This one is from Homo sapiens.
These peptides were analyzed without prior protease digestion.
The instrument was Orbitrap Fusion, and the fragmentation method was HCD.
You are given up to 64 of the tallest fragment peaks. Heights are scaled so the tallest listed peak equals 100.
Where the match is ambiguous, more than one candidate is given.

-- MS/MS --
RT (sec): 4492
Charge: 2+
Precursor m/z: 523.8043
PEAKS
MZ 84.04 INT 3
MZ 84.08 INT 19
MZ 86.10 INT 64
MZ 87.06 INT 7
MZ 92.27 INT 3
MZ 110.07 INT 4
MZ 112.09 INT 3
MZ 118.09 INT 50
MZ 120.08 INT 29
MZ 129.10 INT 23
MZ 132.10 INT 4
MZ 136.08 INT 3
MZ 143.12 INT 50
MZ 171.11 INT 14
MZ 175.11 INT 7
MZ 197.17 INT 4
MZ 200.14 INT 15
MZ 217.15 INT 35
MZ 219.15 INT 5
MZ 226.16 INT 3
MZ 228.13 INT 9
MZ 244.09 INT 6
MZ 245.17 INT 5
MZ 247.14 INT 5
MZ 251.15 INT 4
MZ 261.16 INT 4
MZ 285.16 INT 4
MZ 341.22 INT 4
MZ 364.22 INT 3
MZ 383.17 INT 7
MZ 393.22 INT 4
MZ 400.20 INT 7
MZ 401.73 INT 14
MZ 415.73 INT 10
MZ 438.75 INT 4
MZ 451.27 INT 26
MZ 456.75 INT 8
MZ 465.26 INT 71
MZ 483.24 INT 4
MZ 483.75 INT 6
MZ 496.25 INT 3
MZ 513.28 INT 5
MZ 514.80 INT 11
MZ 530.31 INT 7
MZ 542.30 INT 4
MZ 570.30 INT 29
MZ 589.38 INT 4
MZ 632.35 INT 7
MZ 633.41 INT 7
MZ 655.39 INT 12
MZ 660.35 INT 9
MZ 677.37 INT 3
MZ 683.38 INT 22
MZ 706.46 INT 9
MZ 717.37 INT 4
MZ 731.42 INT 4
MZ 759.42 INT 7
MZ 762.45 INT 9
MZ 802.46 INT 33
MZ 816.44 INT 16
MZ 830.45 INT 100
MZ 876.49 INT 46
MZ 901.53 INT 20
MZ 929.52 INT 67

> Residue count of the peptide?
The peptide is 9 residues long.

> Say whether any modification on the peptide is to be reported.
No modifications to list.

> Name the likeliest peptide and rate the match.
GLNERLFVV
Match probability: 99%

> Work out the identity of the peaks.
b7 830.45 | b8^2+ 465.26 | b8 929.52 | imm L/I 86.10 | y1 118.09 | a2 143.12 | y7 876.49 | y2 217.15 | a7 802.46 | imm F 120.08 | b5 570.30 | b6 683.38 | a8 901.53 | internal-LN-CO 200.14 | b2 171.11 | a6 655.39 | p-H2O^2+ 514.80 | b7^2+ 415.73 | y6 762.45 | internal-LN 228.13 | b8-NH3^2+ 456.75 | internal-NER 400.20 | y5 633.41 | imm N 87.06 | internal-NE 244.09 | internal-FV 247.14 | internal-FV-CO 219.15 | internal-LNER 513.28 | y7^2+ 438.75 | b3 285.16 | a5 542.30 | internal-LF 261.16 | imm R-NH3 112.09 | y3 364.22 | imm E-H2O 84.04

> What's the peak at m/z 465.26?
m/z 465.26 is due to b8^2+, that is, the first 8 residues (GLNERLFV), charge 2+.